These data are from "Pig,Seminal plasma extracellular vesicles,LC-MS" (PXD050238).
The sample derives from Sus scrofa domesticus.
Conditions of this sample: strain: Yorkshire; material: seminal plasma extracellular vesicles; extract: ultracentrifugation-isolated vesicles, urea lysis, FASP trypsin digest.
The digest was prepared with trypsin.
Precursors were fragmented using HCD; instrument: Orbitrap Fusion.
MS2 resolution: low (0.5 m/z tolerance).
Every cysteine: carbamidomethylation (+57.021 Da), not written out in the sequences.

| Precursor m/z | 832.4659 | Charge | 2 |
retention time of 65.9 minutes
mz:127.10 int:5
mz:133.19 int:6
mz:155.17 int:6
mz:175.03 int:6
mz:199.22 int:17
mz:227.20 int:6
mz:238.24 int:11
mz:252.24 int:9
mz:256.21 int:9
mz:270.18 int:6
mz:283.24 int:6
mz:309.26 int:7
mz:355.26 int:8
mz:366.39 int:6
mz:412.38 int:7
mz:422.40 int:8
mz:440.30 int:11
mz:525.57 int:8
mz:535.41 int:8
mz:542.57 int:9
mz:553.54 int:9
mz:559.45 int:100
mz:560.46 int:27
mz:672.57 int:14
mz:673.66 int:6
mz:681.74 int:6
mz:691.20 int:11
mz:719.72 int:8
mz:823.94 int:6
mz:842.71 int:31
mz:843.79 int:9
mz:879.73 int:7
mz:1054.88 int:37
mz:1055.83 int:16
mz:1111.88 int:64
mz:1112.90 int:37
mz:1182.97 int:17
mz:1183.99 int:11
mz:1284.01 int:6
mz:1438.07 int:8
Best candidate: LLGPTAGPDGLIPWTR - 99%
Calculated mass: 1662.9093 Da; Error: +4.7 ppm; Backbone bonds with an ion: 10 of 15; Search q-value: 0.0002
Assignments: a2 = 199.22 | b2 = 227.20 | a3 = 256.21 | a6 = 525.57 | b6-H2O = 535.41 | y4-NH3 = 542.57 | b6 = 553.54 | y4 = 559.45 | y4+i = 560.46 | y5 = 672.57 | y5+i = 673.66 | y13^2 = 691.20 | y14^2 = 719.72 | precursor-H2O^2 = 823.94 | y7 = 842.71 | y7+i = 843.79 | b10 = 879.73 | y9 = 1054.88 | y9+i = 1055.83 | y10 = 1111.88 | y10+i = 1112.90 | y11 = 1182.97 | y11+i = 1183.99 | y12 = 1284.01 | y14 = 1438.07